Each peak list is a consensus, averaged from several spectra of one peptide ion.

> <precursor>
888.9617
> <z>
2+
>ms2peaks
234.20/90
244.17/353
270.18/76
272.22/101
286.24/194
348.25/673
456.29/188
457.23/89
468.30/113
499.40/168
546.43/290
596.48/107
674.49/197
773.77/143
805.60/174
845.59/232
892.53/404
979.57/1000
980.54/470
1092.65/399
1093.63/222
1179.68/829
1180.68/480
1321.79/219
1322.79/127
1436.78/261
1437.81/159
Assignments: 234.20 = y2, 348.25 = y4, 546.43 = y6, 674.49 = y7, 805.60 = y8, 892.53 = y9, 979.57 = y10, 1092.65 = y11, 1179.68 = y12, 1321.79 = y14, 1436.78 = y15, 456.29 = b4, 499.40 = a5, 980.54 = y10 13C, 1093.63 = y11 13C, 1180.68 = y12 13C, 1322.79 = y14 13C, 1437.81 = y15 13C
Proposed sequence: VLQDAASLSSMQVVGGSK
Match probability: 99%
Mods: none
Formula: C74H129N21O27S

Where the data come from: Material from Zea mays was analysed. Fragmentation was carried out by HCD. Fragment m/z values are accurate only to about 0.5.